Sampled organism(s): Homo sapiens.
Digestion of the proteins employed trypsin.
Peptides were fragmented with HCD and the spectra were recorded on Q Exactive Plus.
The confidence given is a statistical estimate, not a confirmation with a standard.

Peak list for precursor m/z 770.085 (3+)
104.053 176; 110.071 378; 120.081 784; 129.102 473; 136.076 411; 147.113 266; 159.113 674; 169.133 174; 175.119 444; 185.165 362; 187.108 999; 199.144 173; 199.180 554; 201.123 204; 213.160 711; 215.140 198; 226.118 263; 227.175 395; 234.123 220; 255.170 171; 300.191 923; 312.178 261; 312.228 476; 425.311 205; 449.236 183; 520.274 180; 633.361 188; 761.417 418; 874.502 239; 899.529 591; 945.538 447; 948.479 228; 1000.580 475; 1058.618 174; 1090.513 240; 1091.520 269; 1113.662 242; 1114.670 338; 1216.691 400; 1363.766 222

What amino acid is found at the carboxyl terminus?
Arginine, i.e. R.

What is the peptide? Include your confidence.
SVLIMDGASAFGTIAIQLAHHR
Confidence: 90%

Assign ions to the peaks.
imm M 104.053, imm H 110.071, imm F 120.081, a2 159.113, y1 175.119, internal VL-CO 185.165, b2 187.108, internal LI-CO 199.180, internal VL 213.160, internal TI 215.140, internal LI 227.175, b3 300.191, y2 312.178, y3 449.236, y4 520.274, y5 633.361, y6 761.417, y7 874.502, y8 945.538, y18(2+) 948.479, y9 1058.618, y11 1216.691, y12 1363.766